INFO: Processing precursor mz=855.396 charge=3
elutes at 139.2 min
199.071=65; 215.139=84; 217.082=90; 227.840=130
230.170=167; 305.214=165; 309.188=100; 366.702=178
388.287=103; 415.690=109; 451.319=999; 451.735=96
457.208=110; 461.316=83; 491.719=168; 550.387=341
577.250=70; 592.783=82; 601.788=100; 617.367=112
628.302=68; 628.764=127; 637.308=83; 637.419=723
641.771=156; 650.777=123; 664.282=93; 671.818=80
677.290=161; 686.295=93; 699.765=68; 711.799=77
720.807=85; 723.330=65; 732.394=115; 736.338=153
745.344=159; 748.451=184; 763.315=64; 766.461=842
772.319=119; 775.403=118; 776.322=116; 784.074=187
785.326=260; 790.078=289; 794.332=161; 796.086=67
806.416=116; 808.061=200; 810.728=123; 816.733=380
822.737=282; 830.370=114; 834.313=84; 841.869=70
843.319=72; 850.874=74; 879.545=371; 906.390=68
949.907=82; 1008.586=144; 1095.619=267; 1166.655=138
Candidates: {"(+304.21)-RS(+79.97)SDT(+79.97)SGNEASEIESVK(+304.21)": "low", "(+304.21)-RSS(+79.97)DT(+79.97)SGNEASEIESVK(+304.21)": "very low", "(+304.21)-RS(+79.97)SDTS(+79.97)GNEASEIESVK(+304.21)": "very low", "(+304.21)-RSS(+79.97)DTS(+79.97)GNEASEIESVK(+304.21)": "very low"}
The fragments leave the site open.
Organism: Homo sapiens
Precursor neutral mass: 2563.166 Da
Annotated peaks, taking the likeliest candidate: 199.071 = internal SE-H2O, 217.082 = internal SE, 305.214 = cleaved tag, 309.188 = b3-H3PO4 2+, 366.702 = b4-H3PO4 2+, 415.690 = b4 2+, 451.319 = y1, 457.208 = b5-H3PO4 2+, 461.316 = b1, 550.387 = y2, 617.367 = b3-H3PO4, 637.419 = y3, 650.777 = b9-H3PO4 2+, 686.295 = b10-H3PO4 2+, 699.765 = b9 2+, 732.394 = b4-H3PO4, 748.451 = y4-H2O, 766.461 = y4, 794.332 = b12-H3PO4 2+, 822.737 = p-H3PO4 3+, 830.370 = b4, 834.313 = b12-H2O 2+, 843.319 = b12 2+, 850.874 = b13-H3PO4 2+, 879.545 = y5, 1008.586 = y6, 1095.619 = y7, 1166.655 = y8

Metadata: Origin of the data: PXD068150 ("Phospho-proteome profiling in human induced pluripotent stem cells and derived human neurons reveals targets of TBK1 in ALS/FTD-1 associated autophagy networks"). The origin of the sample is Homo sapiens. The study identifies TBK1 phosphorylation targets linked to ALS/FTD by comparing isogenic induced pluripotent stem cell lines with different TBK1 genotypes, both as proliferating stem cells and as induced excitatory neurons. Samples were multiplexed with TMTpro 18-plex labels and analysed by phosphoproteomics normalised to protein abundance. Recorded for this sample: method: TMTpro 18-plex, Orbitrap HCD MS2. Proteins were subjected to digestion with trypsin. Peptides were fragmented with HCD.